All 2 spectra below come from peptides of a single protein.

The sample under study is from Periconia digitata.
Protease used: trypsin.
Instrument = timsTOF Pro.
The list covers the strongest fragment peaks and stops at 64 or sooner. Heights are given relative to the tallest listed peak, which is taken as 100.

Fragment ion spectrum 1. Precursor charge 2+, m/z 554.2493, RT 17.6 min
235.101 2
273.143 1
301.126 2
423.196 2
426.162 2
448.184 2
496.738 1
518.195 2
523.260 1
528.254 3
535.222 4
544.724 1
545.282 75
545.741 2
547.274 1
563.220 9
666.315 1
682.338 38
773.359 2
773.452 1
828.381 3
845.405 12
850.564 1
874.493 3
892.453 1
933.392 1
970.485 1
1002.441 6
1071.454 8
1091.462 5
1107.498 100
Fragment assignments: {"273.143": "y4 2+", "301.126": "int YH", "426.162": "b3", "496.738": "y7 2+", "528.254": "y4-NH3", "535.222": "a4", "545.282": "y4", "545.741": "precursor-NH3 2+", "563.220": "b4", "682.338": "y5", "773.359": "b6", "828.381": "y6-NH3", "845.405": "y6", "933.392": "b7", "1107.498": "precursor"}
Best match: DFYHPIC[+57.0215]R (99%)

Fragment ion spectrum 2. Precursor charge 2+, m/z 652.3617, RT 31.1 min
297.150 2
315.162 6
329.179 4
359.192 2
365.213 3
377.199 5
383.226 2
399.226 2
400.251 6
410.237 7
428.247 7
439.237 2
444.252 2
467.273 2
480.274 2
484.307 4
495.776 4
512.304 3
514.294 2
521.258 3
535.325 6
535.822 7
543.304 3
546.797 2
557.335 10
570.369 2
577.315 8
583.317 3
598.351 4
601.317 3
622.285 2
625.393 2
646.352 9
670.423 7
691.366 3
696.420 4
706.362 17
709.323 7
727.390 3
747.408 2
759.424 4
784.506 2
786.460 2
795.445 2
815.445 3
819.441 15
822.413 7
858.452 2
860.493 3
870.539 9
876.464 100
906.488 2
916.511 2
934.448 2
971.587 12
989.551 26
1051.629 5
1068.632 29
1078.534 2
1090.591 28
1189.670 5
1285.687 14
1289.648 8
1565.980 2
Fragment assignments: {"297.150": "b4-H2O", "315.162": "b4", "359.192": "y3-H2O", "377.199": "y3", "400.251": "a5", "410.237": "b5-H2O", "428.247": "b5", "577.315": "y5", "598.351": "b7", "706.362": "y6", "727.390": "b8", "819.441": "y7", "858.452": "y8-H2O", "876.464": "y8", "989.551": "y9", "1090.591": "y10", "1189.670": "y11"}
Best match: GGVTLGLESLTEK (90%)
Probable co-eluting peptide: AYPTSLILAPTR (2+), giving y4 444.252, y5 557.335, y6 670.423, y8 870.539, y9 971.587, y10 1068.632

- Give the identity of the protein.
  Leukotriene A(4) hydrolase (PDIGIT_LOCUS10203, A0A9W4UJG7).

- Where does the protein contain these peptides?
  GGVTLGLESLTEK (148-160), DFYHPICR (715-722).

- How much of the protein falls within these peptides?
  3% (21 of 733 residues).